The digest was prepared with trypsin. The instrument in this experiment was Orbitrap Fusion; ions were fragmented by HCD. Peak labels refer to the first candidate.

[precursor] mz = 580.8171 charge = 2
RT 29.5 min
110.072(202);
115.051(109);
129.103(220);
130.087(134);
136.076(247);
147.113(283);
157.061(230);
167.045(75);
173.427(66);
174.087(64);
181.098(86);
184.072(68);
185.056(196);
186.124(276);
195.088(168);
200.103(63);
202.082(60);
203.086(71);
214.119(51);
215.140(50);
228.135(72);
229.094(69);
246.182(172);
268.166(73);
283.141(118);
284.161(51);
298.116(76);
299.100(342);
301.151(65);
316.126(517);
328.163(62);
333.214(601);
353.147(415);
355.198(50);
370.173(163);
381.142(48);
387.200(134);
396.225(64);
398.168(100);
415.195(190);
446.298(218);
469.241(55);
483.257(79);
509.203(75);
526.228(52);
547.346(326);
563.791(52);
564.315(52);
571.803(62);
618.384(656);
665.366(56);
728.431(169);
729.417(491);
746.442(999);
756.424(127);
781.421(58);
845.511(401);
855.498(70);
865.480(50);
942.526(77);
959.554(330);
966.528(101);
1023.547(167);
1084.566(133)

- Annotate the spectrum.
  147.113 (y1 +K), 246.182 (y2 +V), 333.214 (y3 +S), 446.298 (y4 +I), 547.346 (y5 +T), 618.384 (y6 +A), 746.442 (y7 +Q), 845.511 (y8 +V), 959.554 (y9 +N), 202.082 (b2 +SN), 316.126 (b3 +N), 415.195 (b4 +V), 129.103 (y1-H2O), 130.087 (y1-NH3), 728.431 (y7-H2O), 729.417 (y7-NH3), 942.526 (y9-NH3), 184.072 (b2-H2O), 185.056 (b2-NH3), 298.116 (b3-H2O), 299.100 (b3-NH3), 398.168 (b4-NH3), 526.228 (b5-NH3), 174.087 (a2), 387.200 (a4), 186.124 (int(NV-CO)), 200.103 (int(QA)), 214.119 (int(NV)), 215.140 (int(TI)), 228.135 (int(VQ)), 229.094 (int(NN)), 283.141 (int(QAT-H2O)), 301.151 (int(QAT)), 328.163 (int(NNV))

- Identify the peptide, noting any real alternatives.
  SNNVQATISVK
Confidence: 0.99

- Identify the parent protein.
  DUF6598 domain-containing protein (BVRB_006350, A0A0J8B3U1, Beta vulgaris), residues 15 to 25 (other genes whose proteins hold it: 3).